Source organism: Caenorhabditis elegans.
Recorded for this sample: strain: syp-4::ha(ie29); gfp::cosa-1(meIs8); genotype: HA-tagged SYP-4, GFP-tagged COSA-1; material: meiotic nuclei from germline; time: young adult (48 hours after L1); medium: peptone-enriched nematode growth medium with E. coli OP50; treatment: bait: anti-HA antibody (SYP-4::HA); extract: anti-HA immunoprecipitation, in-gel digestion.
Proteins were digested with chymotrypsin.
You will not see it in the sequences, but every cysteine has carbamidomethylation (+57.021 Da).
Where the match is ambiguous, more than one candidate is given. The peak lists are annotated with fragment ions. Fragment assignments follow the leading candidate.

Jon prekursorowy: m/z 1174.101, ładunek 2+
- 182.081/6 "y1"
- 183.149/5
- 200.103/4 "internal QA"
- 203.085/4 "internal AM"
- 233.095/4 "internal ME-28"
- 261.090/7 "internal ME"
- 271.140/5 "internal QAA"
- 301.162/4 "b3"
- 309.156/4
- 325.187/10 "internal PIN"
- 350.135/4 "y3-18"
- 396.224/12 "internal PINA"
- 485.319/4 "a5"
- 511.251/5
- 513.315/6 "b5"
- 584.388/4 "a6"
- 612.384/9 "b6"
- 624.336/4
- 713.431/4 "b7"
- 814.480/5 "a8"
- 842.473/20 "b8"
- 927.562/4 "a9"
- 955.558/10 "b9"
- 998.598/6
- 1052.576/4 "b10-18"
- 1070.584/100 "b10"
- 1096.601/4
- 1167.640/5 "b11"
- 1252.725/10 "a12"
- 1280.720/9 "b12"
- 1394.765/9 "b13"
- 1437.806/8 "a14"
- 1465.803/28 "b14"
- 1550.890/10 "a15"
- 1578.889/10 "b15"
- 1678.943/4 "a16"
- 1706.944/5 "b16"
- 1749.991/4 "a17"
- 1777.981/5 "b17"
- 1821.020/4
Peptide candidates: {"GSRVIVTEIDPINALQAAMEGY": "very high"}
Elemental formula: C102H167N27O34S
Bond coverage: 15 of 21
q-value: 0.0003
Protein: Adenosylhomocysteinase (ahcy-1, P27604)
Residues: 238-259